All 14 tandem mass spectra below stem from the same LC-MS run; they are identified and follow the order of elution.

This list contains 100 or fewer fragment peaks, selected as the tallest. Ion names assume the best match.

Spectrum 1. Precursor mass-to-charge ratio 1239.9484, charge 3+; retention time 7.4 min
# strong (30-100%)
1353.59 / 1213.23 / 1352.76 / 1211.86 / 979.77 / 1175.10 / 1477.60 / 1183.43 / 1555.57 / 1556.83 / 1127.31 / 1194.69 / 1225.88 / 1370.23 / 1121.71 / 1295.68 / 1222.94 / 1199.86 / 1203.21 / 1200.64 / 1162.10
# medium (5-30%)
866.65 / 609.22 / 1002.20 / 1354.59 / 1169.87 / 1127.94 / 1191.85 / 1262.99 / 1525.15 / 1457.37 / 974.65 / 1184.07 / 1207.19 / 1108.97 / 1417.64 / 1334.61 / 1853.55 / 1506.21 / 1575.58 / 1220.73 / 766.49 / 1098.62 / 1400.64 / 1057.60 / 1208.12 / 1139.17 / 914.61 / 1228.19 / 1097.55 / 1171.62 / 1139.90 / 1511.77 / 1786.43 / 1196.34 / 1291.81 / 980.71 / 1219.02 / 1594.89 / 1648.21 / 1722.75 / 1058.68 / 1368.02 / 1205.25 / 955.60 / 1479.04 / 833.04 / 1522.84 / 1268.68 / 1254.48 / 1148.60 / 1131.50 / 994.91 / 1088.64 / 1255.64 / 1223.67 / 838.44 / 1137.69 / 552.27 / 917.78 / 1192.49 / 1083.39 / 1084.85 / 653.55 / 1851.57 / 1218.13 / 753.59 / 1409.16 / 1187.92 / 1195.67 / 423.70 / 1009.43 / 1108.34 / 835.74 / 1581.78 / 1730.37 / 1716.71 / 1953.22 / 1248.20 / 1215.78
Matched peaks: 552.27 = y(4); 609.22 = y(5); 866.65 = y(8); 979.77 = y(9); 1137.69 = y(11); 1194.69 = y(12); 1295.68 = y(13); 1352.76 = y(14); 1522.84 = y(16); 1002.20 = y(20)++; 1525.15 = y(29)++; 1581.78 = y(30)++; 1722.75 = y(33)++; 1098.62 = b(20)++; 1127.31 = b(21)++; 1211.86 = b(23)++; 1262.99 = b(24)++; 1370.23 = b(27)++; 1477.60 = b(29)++; 1506.21 = b(30)++; 1555.57 = b(31)++; 1648.21 = b(33)++; 1786.43 = b(35)++; 1203.21 = b(23)-H2O++; 1183.43 = b(22)++ or b(11)-H2O; 980.71 = y(9) 13C; 1195.67 = y(12) 13C
Top candidate: ATTGPEIWEDTDGKVDYFVAGIGTGGTITGVGEYLK [firm, 99%]
Cleavages seen: 18 of 35

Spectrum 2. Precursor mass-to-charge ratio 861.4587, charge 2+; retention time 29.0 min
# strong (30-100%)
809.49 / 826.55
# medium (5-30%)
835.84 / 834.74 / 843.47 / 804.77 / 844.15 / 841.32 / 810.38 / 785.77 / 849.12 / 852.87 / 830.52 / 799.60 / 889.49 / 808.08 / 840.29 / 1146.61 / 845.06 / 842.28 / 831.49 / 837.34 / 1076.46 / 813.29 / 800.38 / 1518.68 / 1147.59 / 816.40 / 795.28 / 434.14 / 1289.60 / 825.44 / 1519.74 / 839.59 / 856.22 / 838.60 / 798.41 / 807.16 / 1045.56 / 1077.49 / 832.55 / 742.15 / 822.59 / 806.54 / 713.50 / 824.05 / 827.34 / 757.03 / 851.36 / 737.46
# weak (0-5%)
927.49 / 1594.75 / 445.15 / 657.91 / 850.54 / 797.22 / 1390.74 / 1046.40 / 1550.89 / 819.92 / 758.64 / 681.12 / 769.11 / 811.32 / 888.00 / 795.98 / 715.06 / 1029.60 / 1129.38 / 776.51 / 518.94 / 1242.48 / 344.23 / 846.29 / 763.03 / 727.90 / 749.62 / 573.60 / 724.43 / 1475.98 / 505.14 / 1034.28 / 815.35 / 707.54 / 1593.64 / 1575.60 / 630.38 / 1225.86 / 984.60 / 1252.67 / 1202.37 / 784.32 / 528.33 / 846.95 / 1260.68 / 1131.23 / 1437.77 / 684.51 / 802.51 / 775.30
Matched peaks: 434.14 = y(4); 802.51 = y(7); 889.49 = y(8); 1045.56 = y(10); 1146.61 = y(11); 1518.68 = b(14); 344.23 = b(3)-H2O; 1046.40 = y(10) 13C; 1147.59 = y(11) 13C; 1519.74 = b(14) 13C
Top candidate: FTLTITGVSRPDTEGK [good, 90%]
Cleavages seen: 6 of 15
Source protein: 3-phosphoshikimate 1-carboxyvinyltransferase (aroA, A0ABT5UR52)
Position in protein: 73-88

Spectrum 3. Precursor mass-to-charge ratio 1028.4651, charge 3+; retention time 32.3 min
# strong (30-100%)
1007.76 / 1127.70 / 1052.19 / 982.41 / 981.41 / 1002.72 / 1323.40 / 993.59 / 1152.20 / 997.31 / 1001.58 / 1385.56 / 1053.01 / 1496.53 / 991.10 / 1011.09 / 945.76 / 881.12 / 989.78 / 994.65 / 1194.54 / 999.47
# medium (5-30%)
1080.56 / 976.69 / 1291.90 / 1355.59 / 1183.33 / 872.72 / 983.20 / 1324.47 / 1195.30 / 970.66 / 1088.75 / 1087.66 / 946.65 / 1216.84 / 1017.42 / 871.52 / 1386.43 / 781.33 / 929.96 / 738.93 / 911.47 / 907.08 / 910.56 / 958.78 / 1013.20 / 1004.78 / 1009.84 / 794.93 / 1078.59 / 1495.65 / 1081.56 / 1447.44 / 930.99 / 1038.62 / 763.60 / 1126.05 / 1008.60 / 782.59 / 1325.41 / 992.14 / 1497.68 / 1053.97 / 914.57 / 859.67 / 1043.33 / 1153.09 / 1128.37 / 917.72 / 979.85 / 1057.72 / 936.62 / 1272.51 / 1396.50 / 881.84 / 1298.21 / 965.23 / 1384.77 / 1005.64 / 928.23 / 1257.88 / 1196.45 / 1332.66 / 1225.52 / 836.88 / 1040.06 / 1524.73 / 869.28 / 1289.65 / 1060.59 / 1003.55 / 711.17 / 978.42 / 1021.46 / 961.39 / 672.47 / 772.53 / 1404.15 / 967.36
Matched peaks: 781.33 = y(6); 910.56 = y(7); 981.41 = y(8); 1080.56 = y(9); 1194.54 = y(10); 1323.40 = y(11); 1495.65 = y(13); 907.08 = y(16)++; 1291.90 = y(22)++; 794.93 = b(14)++; 881.12 = b(16)++; 945.76 = b(17)++; 1002.72 = b(18)++; 1052.19 = b(19)++; 1087.66 = b(20)++; 1152.20 = b(21)++; 1081.56 = y(9) 13C; 1324.47 = y(11) 13C
Top candidate: DGLTDAFNHYHM[Oxidation]GITAENVAEQYDVTR [good, 90%]
Cleavages seen: 9 of 26
Source protein: Acetyl-CoA acetyltransferase (B2M23_01195, A0AAC9QRC8)
Position in protein: 147-173

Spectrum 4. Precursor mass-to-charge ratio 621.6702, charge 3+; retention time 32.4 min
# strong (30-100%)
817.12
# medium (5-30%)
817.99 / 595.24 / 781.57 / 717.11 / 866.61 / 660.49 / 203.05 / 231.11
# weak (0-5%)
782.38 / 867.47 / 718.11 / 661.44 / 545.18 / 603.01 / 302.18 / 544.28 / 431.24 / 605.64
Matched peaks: 660.49 = y(11)++; 717.11 = y(12)++; 781.57 = y(13)++; 817.12 = y(14)++; 866.61 = y(15)++; 231.11 = b(2); 302.18 = b(3); 431.24 = b(4); 544.28 = b(5); 203.05 = a(2)
Top candidate: MVAELDNPYILITDKK [good, 90%]
Cleavages seen: 5 of 15

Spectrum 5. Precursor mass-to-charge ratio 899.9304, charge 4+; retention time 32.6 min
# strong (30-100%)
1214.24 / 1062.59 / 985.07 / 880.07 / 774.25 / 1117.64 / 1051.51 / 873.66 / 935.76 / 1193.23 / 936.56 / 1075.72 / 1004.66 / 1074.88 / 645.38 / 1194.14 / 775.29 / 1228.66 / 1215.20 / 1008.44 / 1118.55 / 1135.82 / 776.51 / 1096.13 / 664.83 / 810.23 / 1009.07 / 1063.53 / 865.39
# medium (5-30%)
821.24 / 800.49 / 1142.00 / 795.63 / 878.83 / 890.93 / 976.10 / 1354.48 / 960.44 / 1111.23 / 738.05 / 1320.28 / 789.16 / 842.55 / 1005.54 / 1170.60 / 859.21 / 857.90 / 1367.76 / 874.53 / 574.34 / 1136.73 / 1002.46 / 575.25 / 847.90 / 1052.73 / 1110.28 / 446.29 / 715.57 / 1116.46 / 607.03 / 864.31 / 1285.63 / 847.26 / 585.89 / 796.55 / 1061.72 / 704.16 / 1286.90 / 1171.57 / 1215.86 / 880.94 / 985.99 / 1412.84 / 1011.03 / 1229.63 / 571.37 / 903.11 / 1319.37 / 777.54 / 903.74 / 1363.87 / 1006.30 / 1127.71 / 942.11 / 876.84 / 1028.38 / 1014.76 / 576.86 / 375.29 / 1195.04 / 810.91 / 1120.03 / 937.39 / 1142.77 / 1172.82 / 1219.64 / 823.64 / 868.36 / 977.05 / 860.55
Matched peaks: 375.29 = y(3); 446.29 = y(4); 574.34 = y(5); 645.38 = y(6); 774.25 = y(7); 873.66 = y(8); 960.44 = y(9); 1170.60 = y(11); 789.16 = y(15)++; 976.10 = y(18)++; 1004.66 = y(19)++; 1135.82 = y(21)++; 1193.23 = y(22)++; 1228.66 = y(23)++; 1285.63 = y(24)++; 935.76 = y(26)+++; 571.37 = b(10)++; 738.05 = b(13)++; 795.63 = b(14)++; 1011.03 = b(18)++; 1096.13 = b(20)++; 1214.24 = b(22)++; 1319.37 = b(24)++; 880.07 = b(24)+++; 985.07 = b(27)+++; 1051.51 = b(29)+++; 1074.88 = b(30)+++; 775.29 = y(7) 13C; 874.53 = y(8) 13C; 1171.57 = y(11) 13C
Top candidate: LHPLAC[Carbamidomethyl]TAYNADFDGDQMAVHVPLSVEAQAEAR [firm, 99%]
Cleavages seen: 18 of 32
Source protein: DNA-directed RNA polymerase subunit beta' (rpoC, A0ABT5US91)
Position in protein: 439-471

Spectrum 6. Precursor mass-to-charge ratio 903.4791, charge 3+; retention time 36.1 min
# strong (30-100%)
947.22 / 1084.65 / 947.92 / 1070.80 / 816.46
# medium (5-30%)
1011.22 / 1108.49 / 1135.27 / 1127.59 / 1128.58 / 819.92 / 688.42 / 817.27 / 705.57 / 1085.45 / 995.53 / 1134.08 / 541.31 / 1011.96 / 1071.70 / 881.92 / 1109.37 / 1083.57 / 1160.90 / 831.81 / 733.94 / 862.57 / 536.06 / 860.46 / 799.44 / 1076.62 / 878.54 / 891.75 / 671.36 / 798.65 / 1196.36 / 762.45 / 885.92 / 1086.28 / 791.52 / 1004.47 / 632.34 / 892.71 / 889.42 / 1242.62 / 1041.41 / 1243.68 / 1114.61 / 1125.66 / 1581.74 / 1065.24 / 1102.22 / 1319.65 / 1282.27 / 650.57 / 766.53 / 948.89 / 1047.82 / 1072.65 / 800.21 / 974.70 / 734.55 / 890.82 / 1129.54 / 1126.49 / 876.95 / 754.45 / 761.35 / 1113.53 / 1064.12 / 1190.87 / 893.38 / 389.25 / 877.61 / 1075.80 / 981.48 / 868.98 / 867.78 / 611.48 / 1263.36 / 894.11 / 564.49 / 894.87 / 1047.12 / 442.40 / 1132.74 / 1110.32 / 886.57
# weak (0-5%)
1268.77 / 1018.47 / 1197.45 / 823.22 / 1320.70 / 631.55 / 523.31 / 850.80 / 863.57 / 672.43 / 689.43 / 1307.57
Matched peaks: 389.25 = y(3); 632.34 = y(6); 761.35 = y(7); 860.46 = y(8); 1070.80 = y(10); 536.06 = y(10)++; 1127.59 = y(11); 705.57 = y(15)++; 733.94 = y(16)++; 798.65 = y(17)++; 947.22 = y(20)++; 1011.22 = y(21)++; 1084.65 = y(22)++; 1134.08 = y(23)++; 1190.87 = y(24)++; 442.40 = b(4); 541.31 = b(5); 688.42 = b(6); 816.46 = b(7); 1113.53 = b(10); 1242.62 = b(11); 1581.74 = b(16); 791.52 = b(16)++; 819.92 = b(17)++; 974.70 = b(20)++; 1160.90 = b(24)++; 889.42 = y(19)-H2O++; 523.31 = b(5)-H2O; 671.36 = b(6)-NH3; 799.44 = b(7)-NH3; 672.43 = b(6)-NH3 13C; 689.43 = b(6) 13C; 817.27 = b(7) 13C; 1071.70 = y(10) 13C; 1243.68 = b(11) 13C
Top candidate: NTLLVFQPAEEGPGGAGPIVESGVLEK [firm, 99%]
Cleavages seen: 14 of 26

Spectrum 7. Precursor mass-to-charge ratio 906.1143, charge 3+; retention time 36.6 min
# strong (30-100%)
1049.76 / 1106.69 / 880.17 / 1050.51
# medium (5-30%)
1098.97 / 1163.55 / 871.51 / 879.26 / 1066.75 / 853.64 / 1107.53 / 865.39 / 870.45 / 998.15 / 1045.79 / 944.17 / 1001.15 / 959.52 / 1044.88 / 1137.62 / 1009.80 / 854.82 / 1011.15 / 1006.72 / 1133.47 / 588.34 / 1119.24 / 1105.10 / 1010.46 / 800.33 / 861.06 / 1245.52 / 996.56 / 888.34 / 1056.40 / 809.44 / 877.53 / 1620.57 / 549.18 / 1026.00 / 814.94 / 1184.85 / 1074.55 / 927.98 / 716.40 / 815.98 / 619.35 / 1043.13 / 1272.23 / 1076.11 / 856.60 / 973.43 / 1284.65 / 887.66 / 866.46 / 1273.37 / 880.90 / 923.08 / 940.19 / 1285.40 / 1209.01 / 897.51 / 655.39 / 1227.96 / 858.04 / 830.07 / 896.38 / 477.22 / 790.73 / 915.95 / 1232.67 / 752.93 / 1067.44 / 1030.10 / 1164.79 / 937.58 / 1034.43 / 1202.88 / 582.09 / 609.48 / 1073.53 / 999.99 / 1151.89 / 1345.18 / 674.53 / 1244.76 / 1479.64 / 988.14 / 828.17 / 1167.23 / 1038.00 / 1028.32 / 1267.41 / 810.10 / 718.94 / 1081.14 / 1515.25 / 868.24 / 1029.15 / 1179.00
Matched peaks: 1001.15 = y(18)++; 1049.76 = y(19)++; 1106.69 = y(20)++; 1163.55 = y(21)++; 619.35 = b(5); 716.40 = b(6); 1620.57 = b(14); 888.34 = b(16)++; 1009.80 = b(18)++; 1044.88 = b(19)++
Top candidate: FDEINPDEYDGILVPGGWAPDKLR [good, 90%]
Cleavages seen: 8 of 23

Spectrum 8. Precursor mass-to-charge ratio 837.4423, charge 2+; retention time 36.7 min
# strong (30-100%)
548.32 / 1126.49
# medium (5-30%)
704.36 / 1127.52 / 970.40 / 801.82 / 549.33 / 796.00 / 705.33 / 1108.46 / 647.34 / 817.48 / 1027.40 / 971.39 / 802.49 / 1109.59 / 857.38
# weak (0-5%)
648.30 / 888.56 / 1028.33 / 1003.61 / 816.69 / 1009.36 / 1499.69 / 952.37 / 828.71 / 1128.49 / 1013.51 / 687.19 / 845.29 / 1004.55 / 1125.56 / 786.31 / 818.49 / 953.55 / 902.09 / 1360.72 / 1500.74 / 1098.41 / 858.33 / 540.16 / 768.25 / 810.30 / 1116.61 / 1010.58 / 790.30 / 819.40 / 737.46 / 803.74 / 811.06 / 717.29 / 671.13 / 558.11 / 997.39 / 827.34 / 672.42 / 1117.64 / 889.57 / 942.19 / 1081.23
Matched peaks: 548.32 = y(4); 647.34 = y(5); 704.36 = y(6); 817.48 = y(7); 888.56 = y(8); 1003.61 = y(9); 1360.72 = y(12); 786.31 = b(7); 857.38 = b(8); 970.40 = b(9); 1027.40 = b(10); 1126.49 = b(11); 1499.69 = b(14); 768.25 = b(7)-H2O; 952.37 = b(9)-H2O; 1009.36 = b(10)-H2O; 1108.46 = b(11)-H2O; 549.33 = y(4) 13C; 648.30 = y(5) 13C; 705.33 = y(6) 13C; 818.49 = y(7) 13C; 858.33 = b(8) 13C; 889.57 = y(8) 13C; 953.55 = b(9)-H2O 13C; 971.39 = b(9) 13C; 1004.55 = y(9) 13C; 1028.33 = b(10) 13C; 1109.59 = b(11)-H2O 13C; 1127.52 = b(11) 13C; 1500.74 = b(14) 13C
Top candidate: EALDELDALGVPYIR [firm, 99%]
Cleavages seen: 8 of 14

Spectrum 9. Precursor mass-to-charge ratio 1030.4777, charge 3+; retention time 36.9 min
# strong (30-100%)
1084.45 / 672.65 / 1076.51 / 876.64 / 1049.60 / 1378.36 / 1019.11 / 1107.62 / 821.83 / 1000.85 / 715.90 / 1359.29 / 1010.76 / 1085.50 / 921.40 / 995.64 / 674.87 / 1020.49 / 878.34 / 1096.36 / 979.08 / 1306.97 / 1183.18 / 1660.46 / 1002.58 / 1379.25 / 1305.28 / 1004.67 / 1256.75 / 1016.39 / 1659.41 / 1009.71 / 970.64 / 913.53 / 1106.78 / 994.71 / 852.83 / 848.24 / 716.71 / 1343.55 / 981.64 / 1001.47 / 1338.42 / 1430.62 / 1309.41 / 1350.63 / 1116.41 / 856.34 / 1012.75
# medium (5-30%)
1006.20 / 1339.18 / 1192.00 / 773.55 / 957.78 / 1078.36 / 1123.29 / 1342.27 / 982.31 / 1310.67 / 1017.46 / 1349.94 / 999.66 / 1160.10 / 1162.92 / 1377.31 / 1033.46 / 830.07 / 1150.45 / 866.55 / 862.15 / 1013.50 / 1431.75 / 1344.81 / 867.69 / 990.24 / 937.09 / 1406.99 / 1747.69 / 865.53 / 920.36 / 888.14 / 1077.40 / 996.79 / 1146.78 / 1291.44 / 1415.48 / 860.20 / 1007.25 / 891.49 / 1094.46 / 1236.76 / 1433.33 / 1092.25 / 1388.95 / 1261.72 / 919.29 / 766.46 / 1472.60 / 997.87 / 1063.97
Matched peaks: 773.55 = y(7); 920.36 = y(8); 1033.46 = y(9); 1343.55 = y(12); 1430.62 = y(13); 848.24 = y(15)++; 876.64 = y(16)++; 970.64 = y(18)++; 1049.60 = y(20)++; 1106.78 = y(21)++; 1192.00 = y(23)++; 878.34 = b(8); 1150.45 = b(11); 1338.42 = b(13); 1309.41 = b(25)++; 1415.48 = b(27)++; 1472.60 = b(28)++; 1431.75 = y(13) 13C
Top candidate: AYDNDEGLNTGGMGTYSPNVLFDNAVLNK [good, 90%]
Cleavages seen: 14 of 28
Source protein: Phosphoribosylamine--glycine ligase (purD, A0AAC9W3Q1)
Position in protein: 216-244

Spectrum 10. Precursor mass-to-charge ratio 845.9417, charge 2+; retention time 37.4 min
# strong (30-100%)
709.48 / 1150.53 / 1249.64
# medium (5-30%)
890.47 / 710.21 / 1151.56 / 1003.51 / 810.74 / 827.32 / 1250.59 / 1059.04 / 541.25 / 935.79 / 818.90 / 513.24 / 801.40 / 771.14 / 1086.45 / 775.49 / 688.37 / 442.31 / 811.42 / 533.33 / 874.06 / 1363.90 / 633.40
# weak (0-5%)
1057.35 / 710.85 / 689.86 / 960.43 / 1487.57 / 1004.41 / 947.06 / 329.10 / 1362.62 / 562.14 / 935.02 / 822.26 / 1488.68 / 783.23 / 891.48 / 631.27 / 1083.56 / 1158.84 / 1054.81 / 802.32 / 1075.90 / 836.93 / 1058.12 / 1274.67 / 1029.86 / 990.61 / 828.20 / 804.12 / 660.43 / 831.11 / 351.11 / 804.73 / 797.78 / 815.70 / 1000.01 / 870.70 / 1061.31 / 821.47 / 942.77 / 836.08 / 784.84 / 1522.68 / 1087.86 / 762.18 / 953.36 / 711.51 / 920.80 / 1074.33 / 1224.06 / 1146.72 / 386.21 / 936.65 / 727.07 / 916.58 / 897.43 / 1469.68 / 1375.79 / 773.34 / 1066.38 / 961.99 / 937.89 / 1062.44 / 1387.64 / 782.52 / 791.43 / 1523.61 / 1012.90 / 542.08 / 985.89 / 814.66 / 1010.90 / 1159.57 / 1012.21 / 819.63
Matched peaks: 533.33 = y(5); 775.49 = y(7); 890.47 = y(8); 1003.51 = y(9); 1150.53 = y(10); 1249.64 = y(11); 810.74 = y(14)++; 329.10 = b(3); 442.31 = b(4); 541.25 = b(5); 688.37 = b(6); 801.40 = b(7); 916.58 = b(8); 1469.68 = b(13)-H2O; 513.24 = a(5); 660.43 = a(6); 542.08 = b(5) 13C; 802.32 = b(7) 13C; 891.48 = y(8) 13C; 1004.41 = y(9) 13C; 1151.56 = y(10) 13C; 1250.59 = y(11) 13C
Top candidate: APC[Carbamidomethyl]IVFIDEIDTIGK [firm, 99%]
Cleavages seen: 8 of 14

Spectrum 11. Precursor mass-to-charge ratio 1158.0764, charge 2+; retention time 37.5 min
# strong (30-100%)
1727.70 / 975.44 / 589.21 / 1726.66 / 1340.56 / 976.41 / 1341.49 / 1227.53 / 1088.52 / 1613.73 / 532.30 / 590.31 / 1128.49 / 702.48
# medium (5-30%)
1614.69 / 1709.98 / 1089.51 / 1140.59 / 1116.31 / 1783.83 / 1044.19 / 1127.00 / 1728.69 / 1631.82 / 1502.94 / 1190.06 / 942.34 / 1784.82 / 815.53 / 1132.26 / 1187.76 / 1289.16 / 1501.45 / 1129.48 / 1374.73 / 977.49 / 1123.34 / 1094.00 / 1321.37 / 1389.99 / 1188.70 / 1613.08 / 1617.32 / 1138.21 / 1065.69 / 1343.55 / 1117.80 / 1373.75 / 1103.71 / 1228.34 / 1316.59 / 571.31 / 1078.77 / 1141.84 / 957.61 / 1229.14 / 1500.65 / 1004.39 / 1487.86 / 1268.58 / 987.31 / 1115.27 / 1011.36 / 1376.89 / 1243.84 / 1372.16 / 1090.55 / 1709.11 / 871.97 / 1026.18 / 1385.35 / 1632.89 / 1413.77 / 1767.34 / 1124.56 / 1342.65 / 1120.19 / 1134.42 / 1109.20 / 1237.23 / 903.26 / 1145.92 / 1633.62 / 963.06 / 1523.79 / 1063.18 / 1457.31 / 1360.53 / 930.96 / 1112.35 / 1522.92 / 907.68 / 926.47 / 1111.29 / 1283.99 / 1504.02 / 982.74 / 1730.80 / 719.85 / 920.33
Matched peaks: 532.30 = y(6); 589.21 = y(7); 702.48 = y(8); 815.53 = y(9); 975.44 = y(10); 1088.52 = y(11); 1316.59 = y(13); 1373.75 = y(14); 1631.82 = y(16); 1730.80 = y(17); 1044.19 = y(20)++; 942.34 = b(8); 1128.49 = b(10); 1227.53 = b(11); 1340.56 = b(12); 1500.65 = b(13); 1613.73 = b(14); 1783.83 = b(16); 1111.29 = b(10)-NH3; 590.31 = y(7) 13C; 976.41 = y(10) 13C; 1089.51 = y(11) 13C; 1129.48 = b(10) 13C; 1228.34 = b(11) 13C; 1341.49 = b(12) 13C; 1632.89 = y(16) 13C; 1784.82 = b(16) 13C
Top candidate: DINLEVEEGEVIC[Carbamidomethyl]IIGPSGSGK [firm, 99%]
Cleavages seen: 12 of 21

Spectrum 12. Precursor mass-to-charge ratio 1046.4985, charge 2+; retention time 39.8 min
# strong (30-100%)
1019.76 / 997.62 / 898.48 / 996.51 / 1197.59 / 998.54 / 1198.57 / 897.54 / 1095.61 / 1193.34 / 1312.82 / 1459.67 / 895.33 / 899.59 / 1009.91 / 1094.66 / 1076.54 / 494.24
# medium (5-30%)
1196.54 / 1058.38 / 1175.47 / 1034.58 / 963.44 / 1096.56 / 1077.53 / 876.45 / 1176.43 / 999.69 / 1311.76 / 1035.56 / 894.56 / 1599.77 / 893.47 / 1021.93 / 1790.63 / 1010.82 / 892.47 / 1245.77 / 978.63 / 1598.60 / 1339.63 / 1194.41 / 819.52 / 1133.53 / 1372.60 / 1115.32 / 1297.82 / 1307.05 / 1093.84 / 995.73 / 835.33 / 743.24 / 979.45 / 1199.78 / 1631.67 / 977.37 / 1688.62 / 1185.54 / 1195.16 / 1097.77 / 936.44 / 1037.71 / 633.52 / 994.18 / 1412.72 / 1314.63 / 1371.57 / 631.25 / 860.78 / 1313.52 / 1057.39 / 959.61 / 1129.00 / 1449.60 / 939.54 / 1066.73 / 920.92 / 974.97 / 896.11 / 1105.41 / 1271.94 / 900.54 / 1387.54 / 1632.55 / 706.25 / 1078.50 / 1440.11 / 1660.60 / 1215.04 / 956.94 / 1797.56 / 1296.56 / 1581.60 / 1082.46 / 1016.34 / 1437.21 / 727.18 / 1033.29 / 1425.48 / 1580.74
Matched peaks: 494.24 = y(4); 963.44 = y(8); 1034.58 = y(9); 1197.59 = y(10); 1312.82 = y(11); 1459.67 = y(12); 1631.67 = y(14); 895.33 = b(10); 1058.38 = b(11); 1372.60 = b(14); 1598.60 = b(16); 1580.74 = b(16)-H2O; 1581.60 = b(16)-NH3; 1037.71 = prec-H2O++; 1198.57 = y(10) 13C; 1599.77 = b(16) 13C; 1632.55 = y(14) 13C
Top candidate: GSASTGGDFDYANELISFIK [firm, 99%]
Cleavages seen: 8 of 19
Source protein: Methylenetetrahydrofolate reductase (B2M23_18520, A0AAC9QX94)
Position in protein: 112-131

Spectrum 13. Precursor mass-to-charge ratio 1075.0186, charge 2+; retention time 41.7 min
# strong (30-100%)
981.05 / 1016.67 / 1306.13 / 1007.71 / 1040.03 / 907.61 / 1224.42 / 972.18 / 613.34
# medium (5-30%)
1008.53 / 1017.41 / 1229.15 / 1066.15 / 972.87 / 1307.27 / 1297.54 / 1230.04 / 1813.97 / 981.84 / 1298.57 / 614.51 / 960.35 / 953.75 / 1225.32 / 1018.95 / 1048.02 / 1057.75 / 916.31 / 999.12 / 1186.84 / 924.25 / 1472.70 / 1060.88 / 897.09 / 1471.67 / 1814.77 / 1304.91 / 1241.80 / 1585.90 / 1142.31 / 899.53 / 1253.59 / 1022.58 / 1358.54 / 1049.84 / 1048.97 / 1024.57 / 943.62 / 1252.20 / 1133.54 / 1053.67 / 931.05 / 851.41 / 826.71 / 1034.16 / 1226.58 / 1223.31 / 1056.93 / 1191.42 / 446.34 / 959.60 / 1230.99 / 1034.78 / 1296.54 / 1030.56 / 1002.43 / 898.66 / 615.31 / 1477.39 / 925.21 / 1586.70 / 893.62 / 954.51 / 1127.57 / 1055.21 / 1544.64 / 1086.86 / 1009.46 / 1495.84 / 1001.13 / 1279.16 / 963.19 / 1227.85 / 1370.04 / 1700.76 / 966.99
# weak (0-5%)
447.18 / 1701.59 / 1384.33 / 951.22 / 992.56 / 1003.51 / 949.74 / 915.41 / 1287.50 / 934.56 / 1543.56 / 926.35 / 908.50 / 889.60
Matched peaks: 1544.64 = y(14); 897.09 = y(16)++; 953.75 = y(17)++; 1017.41 = y(18)++; 1287.50 = b(11); 1358.54 = b(12); 1471.67 = b(13); 1585.90 = b(14); 1700.76 = b(15); 1813.97 = b(16); 907.61 = b(16)++; 981.05 = b(17)++; 1016.67 = b(18)++; 972.18 = b(17)-H2O++; 1066.15 = prec-H2O++; 1472.70 = b(13) 13C; 1701.59 = b(15) 13C; 1814.77 = b(16) 13C
Top candidate: DQIFTHPTMSEALNDLFAV [firm, 99%]
Cleavages seen: 12 of 18

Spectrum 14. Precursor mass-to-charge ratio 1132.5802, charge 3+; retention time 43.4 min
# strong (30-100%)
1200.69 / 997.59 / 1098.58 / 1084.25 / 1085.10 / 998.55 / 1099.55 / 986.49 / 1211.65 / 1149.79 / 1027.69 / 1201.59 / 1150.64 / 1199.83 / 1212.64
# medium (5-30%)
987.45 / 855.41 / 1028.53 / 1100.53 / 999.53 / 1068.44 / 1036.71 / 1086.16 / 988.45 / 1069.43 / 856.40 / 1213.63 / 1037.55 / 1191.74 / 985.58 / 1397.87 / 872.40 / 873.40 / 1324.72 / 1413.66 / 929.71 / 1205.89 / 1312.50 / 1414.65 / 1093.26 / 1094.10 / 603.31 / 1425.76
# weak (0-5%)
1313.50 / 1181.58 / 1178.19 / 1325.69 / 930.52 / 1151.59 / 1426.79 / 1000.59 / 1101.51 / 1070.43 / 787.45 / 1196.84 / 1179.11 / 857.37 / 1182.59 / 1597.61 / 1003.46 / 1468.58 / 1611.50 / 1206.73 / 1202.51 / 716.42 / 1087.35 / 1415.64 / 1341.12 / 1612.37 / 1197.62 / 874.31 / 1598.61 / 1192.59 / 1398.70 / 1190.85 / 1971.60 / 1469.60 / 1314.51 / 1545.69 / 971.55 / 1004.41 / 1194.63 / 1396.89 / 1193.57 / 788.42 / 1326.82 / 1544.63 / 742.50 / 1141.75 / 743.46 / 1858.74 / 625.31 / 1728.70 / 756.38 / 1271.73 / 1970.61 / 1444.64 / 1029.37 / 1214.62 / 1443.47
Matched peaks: 603.31 = y(5); 716.42 = y(6); 787.45 = y(7); 997.59 = y(9); 1098.58 = y(10); 1211.65 = y(11); 1324.72 = y(12); 1425.76 = y(13); 625.31 = b(6); 756.38 = b(7); 855.41 = b(8); 986.49 = b(9); 1468.58 = b(14); 1597.61 = b(15); 1728.70 = b(16); 1036.71 = b(19)++; 1149.79 = b(21)++; 1199.83 = b(22)++; 1194.63 = y(11)-NH3; 1027.69 = b(19)-H2O++; 1084.25 = b(20)-H2O++; 788.42 = y(7) 13C; 856.40 = b(8) 13C; 987.45 = b(9) 13C; 998.55 = y(9) 13C; 1099.55 = y(10) 13C; 1212.64 = y(11) 13C; 1325.69 = y(12) 13C; 1426.79 = y(13) 13C; 1469.60 = b(14) 13C; 1598.61 = b(15) 13C
Top candidate: LPEGVEMVMPGDNVEMEITLITPIAIEEGLR [firm, 98%]
Cleavages seen: 15 of 30

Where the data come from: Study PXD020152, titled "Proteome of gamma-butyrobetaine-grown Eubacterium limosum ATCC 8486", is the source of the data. In terms of species, the sample is from Eubacterium limosum. Sample conditions: strain: ATCC 8486; genome: CP019962.1; material: cells; treatment: gamma-butyrobetaine as growth substrate; dose: 50 mM; medium: defined anaerobic low salt medium. The protease here was trypsin. Source instrument: Orbitrap Fusion. Expect fragment mass errors of up to 0.5 m/z.